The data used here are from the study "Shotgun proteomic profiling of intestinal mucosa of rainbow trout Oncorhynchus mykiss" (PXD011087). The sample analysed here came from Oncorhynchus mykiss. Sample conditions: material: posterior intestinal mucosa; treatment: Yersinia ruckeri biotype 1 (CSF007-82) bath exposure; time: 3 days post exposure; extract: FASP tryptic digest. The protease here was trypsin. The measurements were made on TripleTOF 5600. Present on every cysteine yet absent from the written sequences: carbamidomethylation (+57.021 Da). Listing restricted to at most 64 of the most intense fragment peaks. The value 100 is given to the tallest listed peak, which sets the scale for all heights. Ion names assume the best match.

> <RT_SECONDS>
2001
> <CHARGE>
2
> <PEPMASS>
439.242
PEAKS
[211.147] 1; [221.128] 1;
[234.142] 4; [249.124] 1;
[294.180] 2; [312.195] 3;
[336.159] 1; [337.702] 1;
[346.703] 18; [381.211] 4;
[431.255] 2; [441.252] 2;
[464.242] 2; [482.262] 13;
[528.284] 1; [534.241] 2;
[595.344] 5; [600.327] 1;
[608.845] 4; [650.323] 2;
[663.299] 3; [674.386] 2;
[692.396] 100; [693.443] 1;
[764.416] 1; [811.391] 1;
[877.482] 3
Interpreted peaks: 234.142 = y2 +SK, 381.211 = y3 +F, 482.262 = y4 +T, 595.344 = y5 +L, 692.396 = y6 +P, 346.703 = y6++, 464.242 = y4-H2O, 674.386 = y6-H2O, 337.702 = y6-H2O++, 877.482 = parent, 221.128 = internal TF-CO, 249.124 = internal TF
Candidates, best first: {"GQPLTFSK": "very strong, 99%"}
Mods: none
Elemental formula: C40H64N10O12
Intensity explained: 84%
Bond coverage: 5 of 7
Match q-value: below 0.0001
Measured neutral mass: 876.469 Da
Stretches of unproven order: G1-Q2, S7-K8